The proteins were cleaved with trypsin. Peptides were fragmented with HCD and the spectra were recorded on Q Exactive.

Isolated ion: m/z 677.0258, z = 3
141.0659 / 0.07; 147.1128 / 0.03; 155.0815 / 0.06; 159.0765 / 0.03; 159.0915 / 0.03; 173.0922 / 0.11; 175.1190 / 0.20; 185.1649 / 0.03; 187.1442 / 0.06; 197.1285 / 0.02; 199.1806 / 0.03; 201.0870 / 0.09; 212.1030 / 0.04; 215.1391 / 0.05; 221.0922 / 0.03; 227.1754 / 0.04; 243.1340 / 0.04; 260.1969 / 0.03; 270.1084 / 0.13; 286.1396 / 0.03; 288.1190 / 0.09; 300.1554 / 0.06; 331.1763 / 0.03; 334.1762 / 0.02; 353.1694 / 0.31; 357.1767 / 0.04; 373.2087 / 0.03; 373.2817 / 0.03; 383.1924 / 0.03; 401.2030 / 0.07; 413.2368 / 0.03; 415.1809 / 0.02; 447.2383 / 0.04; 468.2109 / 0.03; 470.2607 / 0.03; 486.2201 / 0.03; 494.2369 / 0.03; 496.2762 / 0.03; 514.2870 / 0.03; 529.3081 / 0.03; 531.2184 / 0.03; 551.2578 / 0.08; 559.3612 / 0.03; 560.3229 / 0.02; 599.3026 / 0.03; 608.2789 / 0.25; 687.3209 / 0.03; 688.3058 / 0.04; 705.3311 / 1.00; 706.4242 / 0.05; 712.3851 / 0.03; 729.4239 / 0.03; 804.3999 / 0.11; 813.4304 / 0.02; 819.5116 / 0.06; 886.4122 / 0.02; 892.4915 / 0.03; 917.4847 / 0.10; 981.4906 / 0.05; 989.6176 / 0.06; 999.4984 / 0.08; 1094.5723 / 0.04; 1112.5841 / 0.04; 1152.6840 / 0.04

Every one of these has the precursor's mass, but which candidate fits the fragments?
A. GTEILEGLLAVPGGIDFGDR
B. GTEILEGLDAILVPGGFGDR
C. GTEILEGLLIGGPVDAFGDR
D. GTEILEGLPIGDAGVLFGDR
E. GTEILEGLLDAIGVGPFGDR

B fits best. Matched b and y ions per candidate: 7 for A, 15 for B, 7 for C, 7 for D and 10 for E.

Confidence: 99%
Labelled peaks: 175.1190 is y1 | 494.2369 is y4 | 551.2578 is y5 | 608.2789 is y6 | 705.3311 is y7 | 353.1694 is y7^2 | 804.3999 is y8 | 917.4847 is y9 | 159.0765 is b2 | 288.1190 is b3 | 401.2030 is b4 | 514.2870 is b5 | 813.4304 is b8 | 999.4984 is b10 | 1112.5841 is b11 | 687.3209 is y7-H2O | 688.3058 is y7-NH3 | 141.0659 is b2-H2O | 270.1084 is b3-H2O | 383.1924 is b4-H2O | 496.2762 is b5-H2O | 981.4906 is b10-H2O | 1094.5723 is b11-H2O | 373.2087 is a4 | 155.0815 is int PG | 197.1285 is int VP | 199.1806 is int IL-CO | 212.1030 is int PGG | 215.1391 is int EI-CO | 227.1754 is int IL | 243.1340 is int EI | 286.1396 is int GLD | 300.1554 is int LEG | 357.1767 is int GLDA | 413.2368 is int ILEG | 415.1809 is int EGLD | 531.2184 is int PGGFGD
Likely co-fragmented peptide: AEYGLLFWLLK [z=2] - 147.1128 is y1 | 201.0870 is b2 | 260.1969 is y2 | 373.2817 is y3 | 559.3612 is y4 | 706.4242 is y5 | 819.5116 is y6 | 989.6176 is y8 | 1152.6840 is y9